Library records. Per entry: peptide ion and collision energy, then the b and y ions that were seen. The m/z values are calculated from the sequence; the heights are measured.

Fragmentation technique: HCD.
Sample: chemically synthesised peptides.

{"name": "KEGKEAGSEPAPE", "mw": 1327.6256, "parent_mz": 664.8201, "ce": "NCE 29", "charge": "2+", "masses": [148.060,245.113,316.150,413.203,507.249,542.246,542.767,591.293,787.394,916.437,1013.490,1084.527], "heights": [2,100,3,11,3,2,6,3,3,17,4,56], "assignment": ["y(1)","y(2)","y(3)","y(4)","b(10)++","y(5)","b(11)++","b(12)++","b(8)","b(9)","b(10)","b(11)"]}

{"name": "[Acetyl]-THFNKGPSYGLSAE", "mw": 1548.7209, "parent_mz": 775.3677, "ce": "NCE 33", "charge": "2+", "masses": [148.060,219.098,281.124,306.130,419.214,428.193,476.235,542.236,566.265,622.807,639.298,666.323,670.331,701.841,703.839,727.352,823.383,824.405,880.405,911.437,1008.500,1074.500,1122.543,1131.522,1244.606,1269.611], "heights": [50,28,100,17,3,38,4,34,13,9,4,7,17,3,7,14,10,3,6,7,5,8,13,12,6,7], "assignment": ["y(1)","y(2)","b(2)","y(3)","y(4)","b(3)","y(5)","b(4)","b(10)++","b(11)++","y(6)","b(12)++","b(5)","b(13)++","y(13)++","b(6)","y(8)","b(7)","y(9)","b(8)","y(10)","b(9)","y(11)","b(10)","b(11)","y(12)"]}

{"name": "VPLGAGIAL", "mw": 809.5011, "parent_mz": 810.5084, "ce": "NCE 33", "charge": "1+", "masses": [197.128,203.139,310.213,367.234,373.245,438.271,444.282,495.293,501.303,608.377,614.387,679.414,711.440], "heights": [40,14,18,49,3,51,3,97,18,100,6,57,59], "assignment": ["b(2)","y(2)","b(3)","b(4)","y(4)","b(5)","y(5)","b(6)","y(6)","b(7)","y(7)","b(8)","y(8)"]}

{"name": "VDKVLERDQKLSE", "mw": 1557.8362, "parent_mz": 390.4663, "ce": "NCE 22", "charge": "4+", "masses": [148.060,235.092,343.198,438.233,442.266,448.921,487.263,502.754,559.296,608.830], "heights": [2,2,2,1,1,8,100,6,7,8], "assignment": ["y(1)","y(2)","b(3)","y(7)++","b(4)","y(11)+++","y(12)+++","y(8)++","y(9)++","y(10)++"]}

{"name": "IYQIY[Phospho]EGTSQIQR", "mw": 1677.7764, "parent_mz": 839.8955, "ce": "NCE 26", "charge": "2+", "masses": [175.119,277.155,303.178,405.213,416.262,518.297,544.320,581.250,631.352,637.792,701.822,732.400,761.327,783.353,789.421,890.370,918.464,947.391,1048.439,1161.494,1263.529,1274.578,1376.613,1402.636], "heights": [15,25,24,89,16,14,13,3,24,9,48,14,13,20,57,8,54,1,3,100,2,67,2,2], "assignment": ["y(1)","b(2)","y(2)","b(3)","y(3)","b(4)","y(4)","y(9)++","y(5)","y(10)++","y(11)++","y(6)","b(5)","y(12)++","y(7)","b(6)","y(8)","b(7)","b(8)","y(9)","b(10)","y(10)","b(11)","y(11)"]}

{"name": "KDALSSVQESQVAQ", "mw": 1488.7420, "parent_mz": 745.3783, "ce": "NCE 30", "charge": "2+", "masses": [147.076,218.114,244.129,315.166,317.182,415.224,428.250,445.241,479.746,515.282,523.262,532.273,587.291,602.314,636.825,701.383,789.374,829.441,958.484,1045.516,1173.575,1272.643,1343.680], "heights": [100,98,9,13,11,4,17,2,16,12,11,7,11,9,14,31,4,27,24,11,39,37,21], "assignment": ["y(1)","y(2)","b(2)","b(3)","y(3)","b(8)++","b(4)","y(4)","b(9)++","b(5)","b(10)++","y(5)","b(11)++","b(6)","b(12)++","b(7)","y(7)","b(8)","b(9)","b(10)","b(11)","b(12)","b(13)"]}

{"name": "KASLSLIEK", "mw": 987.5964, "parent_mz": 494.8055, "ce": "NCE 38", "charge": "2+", "masses": [147.113,200.139,276.155,287.171,389.239,400.255,487.287,502.324,589.356,600.372,702.440,713.456,789.472,842.498,860.509], "heights": [87,23,84,10,61,13,19,26,55,64,19,16,77,16,100], "assignment": ["y(1)","b(2)","y(2)","b(3)","y(3)","b(4)","b(5)","y(4)","y(5)","b(6)","y(6)","b(7)","y(7)","b(8)","y(8)"]}

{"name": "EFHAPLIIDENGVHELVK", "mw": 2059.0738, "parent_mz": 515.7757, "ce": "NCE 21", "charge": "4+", "masses": [147.113,348.179,380.528,391.232,404.721,418.223,448.253,455.917,461.263,485.214,512.775,518.777,570.288,582.267,625.367,626.830,683.372,695.351,781.457,808.435], "heights": [2,4,1,7,7,27,3,7,3,5,10,1,72,1,3,100,14,31,1,20], "assignment": ["y(1)","b(6)++","y(10)+++","y(7)++","b(7)++","y(11)+++","y(8)++","y(12)+++","b(8)++","b(4)","y(9)++","b(9)++","y(10)++","b(5)","y(5)","y(11)++","y(12)++","b(6)","y(7)","b(7)"]}

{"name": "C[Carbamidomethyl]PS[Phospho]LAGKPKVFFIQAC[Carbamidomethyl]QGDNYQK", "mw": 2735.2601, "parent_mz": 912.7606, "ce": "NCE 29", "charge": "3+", "masses": [147.113,258.091,275.171,425.089,438.235,538.173,552.278,609.210,706.843,724.326,763.385,827.415,852.385,862.933,971.978,1006.978,1012.415,1064.536,1083.452,1093.002,1100.054,1211.511,1324.595], "heights": [24,31,17,11,11,9,22,18,17,48,34,26,29,16,26,12,69,32,100,11,33,64,25], "assignment": ["y(1)","b(2)","y(2)","b(3)","y(3)","b(4)","y(4)","b(5)","b(12)++","y(6)","b(13)++","b(14)++","y(7)","b(15)++","y(16)++","b(17)++","y(8)","y(18)++","y(9)","b(19)++","y(19)++","y(10)","y(11)"]}

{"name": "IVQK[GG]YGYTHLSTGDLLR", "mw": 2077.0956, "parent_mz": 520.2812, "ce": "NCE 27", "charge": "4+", "masses": [175.119,213.160,258.661,288.203,341.218,401.287,506.283,516.314,556.807,573.336,579.969,583.356,597.641,602.809,622.655,638.338,655.678,666.849,674.383,748.381,761.415,839.415,869.450,874.499], "heights": [10,30,4,17,11,17,22,12,17,19,16,6,8,8,32,14,55,100,22,61,51,6,19,20], "assignment": ["y(1)","b(2)","y(4)++","y(2)","b(3)","y(3)","y(9)++","y(4)","y(10)++","y(5)","y(14)+++","b(4)","b(15)+++","b(9)++","y(15)+++","y(11)++","y(16)+++","y(12)++","y(6)","y(13)++","y(7)","b(14)++","y(14)++","y(8)"]}